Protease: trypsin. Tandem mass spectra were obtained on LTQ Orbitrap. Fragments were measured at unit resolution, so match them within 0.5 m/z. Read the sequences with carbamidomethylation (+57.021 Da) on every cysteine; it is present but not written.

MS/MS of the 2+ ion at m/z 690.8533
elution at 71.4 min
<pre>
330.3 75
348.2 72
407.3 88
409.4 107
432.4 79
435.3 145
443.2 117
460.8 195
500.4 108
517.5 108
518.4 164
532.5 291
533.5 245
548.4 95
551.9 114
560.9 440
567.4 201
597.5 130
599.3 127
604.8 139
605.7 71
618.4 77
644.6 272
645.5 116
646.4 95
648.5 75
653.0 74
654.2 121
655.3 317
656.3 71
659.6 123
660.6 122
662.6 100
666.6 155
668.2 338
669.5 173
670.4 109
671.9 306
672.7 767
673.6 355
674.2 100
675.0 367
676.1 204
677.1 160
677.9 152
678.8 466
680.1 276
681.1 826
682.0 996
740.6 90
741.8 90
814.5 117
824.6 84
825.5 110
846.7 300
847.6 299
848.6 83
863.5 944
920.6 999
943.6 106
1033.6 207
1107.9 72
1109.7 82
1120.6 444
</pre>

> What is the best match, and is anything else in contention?
IFSLGPAQCPYK - 0.99

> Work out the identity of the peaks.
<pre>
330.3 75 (b3-18)
348.2 72 (b3)
407.3 88 (y3)
409.4 107 (?)
432.4 79 (y7^2)
435.3 145 (?)
443.2 117 (b4-18)
460.8 195 (y8^2)
500.4 108 (b5-18)
517.5 108 (y9^2)
518.4 164 (b5)
532.5 291 (?)
533.5 245 (?)
548.4 95 (?)
551.9 114 (?)
560.9 440 (y10^2)
567.4 201 (y4)
597.5 130 (?)
599.3 127 (?)
604.8 139 (?)
605.7 71 (?)
618.4 77 (?)
644.6 272 (?)
645.5 116 (?)
646.4 95 (?)
648.5 75 (?)
653.0 74 (?)
654.2 121 (?)
655.3 317 (?)
656.3 71 (?)
659.6 123 (?)
660.6 122 (?)
662.6 100 (?)
666.6 155 (?)
668.2 338 (?)
669.5 173 (?)
670.4 109 (?)
671.9 306 (?)
672.7 767 (?)
673.6 355 (?)
674.2 100 (?)
675.0 367 (?)
676.1 204 (?)
677.1 160 (?)
677.9 152 (?)
678.8 466 (?)
680.1 276 (?)
681.1 826 (?)
682.0 996 (p-18^2)
740.6 90 (?)
741.8 90 (?)
814.5 117 (b8)
824.6 84 (?)
825.5 110 (?)
846.7 300 (?)
847.6 299 (?)
848.6 83 (?)
863.5 944 (y7)
920.6 999 (y8)
943.6 106 (?)
1033.6 207 (y9)
1107.9 72 (?)
1109.7 82 (?)
1120.6 444 (y10)
</pre>

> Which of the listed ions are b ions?
b3, b5 and b8.

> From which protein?
RNA polymerase II transcription factor B subunit 3 (TFB3, Q03290), residues 46 to 57.